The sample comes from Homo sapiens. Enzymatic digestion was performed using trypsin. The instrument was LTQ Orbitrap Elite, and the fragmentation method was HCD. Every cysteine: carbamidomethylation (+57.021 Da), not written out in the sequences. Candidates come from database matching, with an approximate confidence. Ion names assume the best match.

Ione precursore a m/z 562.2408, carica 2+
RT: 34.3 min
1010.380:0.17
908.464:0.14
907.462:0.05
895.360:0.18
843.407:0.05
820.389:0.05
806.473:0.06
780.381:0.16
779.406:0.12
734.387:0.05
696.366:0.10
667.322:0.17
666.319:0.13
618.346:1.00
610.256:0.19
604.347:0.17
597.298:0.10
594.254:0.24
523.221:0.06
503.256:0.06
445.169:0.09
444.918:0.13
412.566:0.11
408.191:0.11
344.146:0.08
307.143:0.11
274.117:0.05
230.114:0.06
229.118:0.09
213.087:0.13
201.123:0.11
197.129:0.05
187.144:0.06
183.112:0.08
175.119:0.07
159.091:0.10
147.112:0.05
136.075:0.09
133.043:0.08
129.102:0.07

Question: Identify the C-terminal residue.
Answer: It is lysine (K).

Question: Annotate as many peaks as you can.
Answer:
129.102 → y1-18
133.043 → imm. C(cam)
147.112 → y1
159.091 → imm. W
201.123 → a2
229.118 → b2
307.143 → y2
344.146 → b3
408.191 → y3
594.254 → y5
895.360 → y7
1010.380 → y8

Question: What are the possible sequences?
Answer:
- LDDWGETCK - secure, 99%

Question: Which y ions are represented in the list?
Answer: y1, y2, y3, y5, y7 and y8.

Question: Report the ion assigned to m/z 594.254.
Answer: The ion y5 accounts for m/z 594.254: the last 5 residues (GETCK), charge 1+.

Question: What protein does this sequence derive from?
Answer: Mesencephalic astrocyte-derived neurotrophic factor (MANF, P55145), residues 144 to 152.

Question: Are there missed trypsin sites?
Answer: None present.